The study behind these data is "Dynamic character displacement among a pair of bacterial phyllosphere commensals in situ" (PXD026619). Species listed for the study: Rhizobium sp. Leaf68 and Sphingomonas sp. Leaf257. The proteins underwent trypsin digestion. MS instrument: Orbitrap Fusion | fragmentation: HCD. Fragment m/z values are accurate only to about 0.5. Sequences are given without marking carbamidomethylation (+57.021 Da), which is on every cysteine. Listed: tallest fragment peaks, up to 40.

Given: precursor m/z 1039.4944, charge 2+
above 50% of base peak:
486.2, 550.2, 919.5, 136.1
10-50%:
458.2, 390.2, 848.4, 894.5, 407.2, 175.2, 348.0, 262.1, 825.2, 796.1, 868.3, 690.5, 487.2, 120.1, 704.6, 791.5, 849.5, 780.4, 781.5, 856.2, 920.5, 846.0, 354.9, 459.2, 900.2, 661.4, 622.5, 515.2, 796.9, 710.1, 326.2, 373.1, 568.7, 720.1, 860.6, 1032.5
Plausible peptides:
- M[Oxidation]NQCPLGSAALAGTGFPVDR, probability 0.99
PTMs: oxidation on M1
Formula: C87H140N26O29S2
Error: +1.0 ppm
Bond coverage: 10 of 19
Precursor neutral mass: 2076.974 Da
Residues whose order the peaks leave open: M1-N2, P5-A10, G15-F16, P17-D19
Ions assigned:
  486.2 y4
  550.2 b4
  919.5 y9
  390.2 b3
  848.4 y8
  175.2 y1
  262.1 b2
  690.5 y6
  487.2 y4 isotope
  791.5 y7
  849.5 y8 isotope
  920.5 y9 isotope
  900.2 y18-H2O++
  622.5 y13-H2O++
  373.1 b3-NH3
  1032.5 y10